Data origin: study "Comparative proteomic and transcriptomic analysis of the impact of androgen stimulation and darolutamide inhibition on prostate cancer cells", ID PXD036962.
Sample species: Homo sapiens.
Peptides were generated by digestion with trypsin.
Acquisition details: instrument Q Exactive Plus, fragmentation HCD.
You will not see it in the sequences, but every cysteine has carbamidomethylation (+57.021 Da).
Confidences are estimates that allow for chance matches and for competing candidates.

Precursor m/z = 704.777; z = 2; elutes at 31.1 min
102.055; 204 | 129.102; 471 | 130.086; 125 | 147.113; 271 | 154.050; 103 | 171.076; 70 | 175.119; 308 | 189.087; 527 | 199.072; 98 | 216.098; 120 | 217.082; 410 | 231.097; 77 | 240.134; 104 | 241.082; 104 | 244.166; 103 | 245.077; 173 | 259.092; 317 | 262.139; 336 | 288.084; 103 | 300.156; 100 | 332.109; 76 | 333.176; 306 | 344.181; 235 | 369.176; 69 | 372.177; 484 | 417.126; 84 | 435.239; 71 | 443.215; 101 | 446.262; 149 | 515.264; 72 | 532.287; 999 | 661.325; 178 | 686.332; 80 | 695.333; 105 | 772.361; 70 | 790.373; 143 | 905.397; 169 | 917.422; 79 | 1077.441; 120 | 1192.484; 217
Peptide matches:
- SEDGDDEEPPYR | firm
Share of listed intensity explained: 57%
Bond coverage: 8 of 11
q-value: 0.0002
Source protein: SAM and SH3 domain-containing protein 1 (SASH1, O94885)
Location: 541-552
Observed mass: 1407.539 Da
Identified fragments:
- E immonium, 102.055
- y1, 175.119
- a2, 189.087
- b2-H2O, 199.072
- b2, 217.082
- int EE-CO, 231.097
- int EE-H2O, 241.082
- int ED, 245.077
- int EE, 259.092
- int DGD, 288.084
- b3, 332.109
- int EDGD, 417.126
- y3, 435.239
- y4-NH3, 515.264
- y4, 532.287
- y5, 661.325
- y6-H2O, 772.361
- y6, 790.373
- y7, 905.397
- y9, 1077.441
- y10, 1192.484